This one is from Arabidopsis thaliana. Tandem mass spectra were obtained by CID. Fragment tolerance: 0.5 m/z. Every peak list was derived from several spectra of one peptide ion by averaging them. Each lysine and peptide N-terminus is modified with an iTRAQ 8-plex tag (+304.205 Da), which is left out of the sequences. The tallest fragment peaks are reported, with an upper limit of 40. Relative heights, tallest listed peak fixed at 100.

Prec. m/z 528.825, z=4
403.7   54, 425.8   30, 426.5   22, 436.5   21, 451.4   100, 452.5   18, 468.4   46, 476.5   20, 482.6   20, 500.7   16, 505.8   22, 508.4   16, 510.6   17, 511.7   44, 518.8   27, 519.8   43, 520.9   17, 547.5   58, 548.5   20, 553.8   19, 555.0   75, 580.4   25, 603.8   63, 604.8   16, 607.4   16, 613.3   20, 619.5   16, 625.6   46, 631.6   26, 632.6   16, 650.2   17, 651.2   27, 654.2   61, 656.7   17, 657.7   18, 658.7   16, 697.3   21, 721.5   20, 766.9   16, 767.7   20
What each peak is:
y1 +K: 451.4
y2 +E: 580.4
y4++ +PE: 403.7
b2++ +KI: 425.8
b3++ +T: 476.5
b6++ +IGQ: 625.6
b7++ +G: 654.2
b9++ +PE: 766.9
y1 isotope: 452.5
Suggested sequence: KITIGQGPEEK (99%)
Modifications: only the fixed ones
Formula: C73[13C]21H162N23[15N]3O27
Theoretical neutral mass: 2111.2718 Da
Intensity explained: 31%
Bonds covered: 6 of 10
Stretches of unproven order: K1-I2, I4-Q6, P8-E9